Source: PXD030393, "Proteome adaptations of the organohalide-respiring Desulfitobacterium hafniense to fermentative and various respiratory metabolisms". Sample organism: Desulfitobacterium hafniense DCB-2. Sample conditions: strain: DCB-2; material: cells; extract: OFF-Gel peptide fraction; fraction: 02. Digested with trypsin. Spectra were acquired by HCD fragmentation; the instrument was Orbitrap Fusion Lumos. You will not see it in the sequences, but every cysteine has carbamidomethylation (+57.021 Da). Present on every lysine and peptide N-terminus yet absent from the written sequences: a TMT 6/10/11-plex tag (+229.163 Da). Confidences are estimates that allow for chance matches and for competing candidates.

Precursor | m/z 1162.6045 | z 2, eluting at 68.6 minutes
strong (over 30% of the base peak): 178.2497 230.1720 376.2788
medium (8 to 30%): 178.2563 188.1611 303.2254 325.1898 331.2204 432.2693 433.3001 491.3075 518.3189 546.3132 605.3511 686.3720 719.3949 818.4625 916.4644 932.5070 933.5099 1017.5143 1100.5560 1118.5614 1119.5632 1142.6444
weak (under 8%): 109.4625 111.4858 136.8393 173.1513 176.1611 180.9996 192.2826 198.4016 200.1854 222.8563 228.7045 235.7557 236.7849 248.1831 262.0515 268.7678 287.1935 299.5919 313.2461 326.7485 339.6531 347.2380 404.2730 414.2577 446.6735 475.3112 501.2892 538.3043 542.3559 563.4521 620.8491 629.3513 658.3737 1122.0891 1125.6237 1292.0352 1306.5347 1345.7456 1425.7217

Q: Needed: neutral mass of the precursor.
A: Neutral mass: 2323.194 Da; formula: (m/z − 1.00728) × 2.

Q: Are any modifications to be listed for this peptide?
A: Yes, it carries oxidation on M4.

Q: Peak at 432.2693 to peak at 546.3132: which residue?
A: Observed 114.0439, residue mass 114.0429, matched to asparagine (N).

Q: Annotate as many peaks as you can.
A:
230.1720,intact tag
303.2254,a(1)
325.1898,PIN internal
331.2204,b(1)
376.2788,y(1)
404.2730,a(2)
414.2577,b(2)-18
432.2693,b(2)
491.3075,y(2)
518.3189,a(3)
538.3043,PINVN internal
546.3132,b(3)
605.3511,y(3)
629.3513,b(4)-64
686.3720,b(5)-64
719.3949,y(4)
818.4625,y(5)
916.4644,b(7)-64
932.5070,y(6)
1017.5143,b(8)-64
1118.5614,b(9)-64
1119.5632,b(9)-64 iso1
1125.6237,y(8)-17
1142.6444,y(8)

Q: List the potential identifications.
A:
1) TTNM[Oxidation]GTETTPINVNNDK	near certain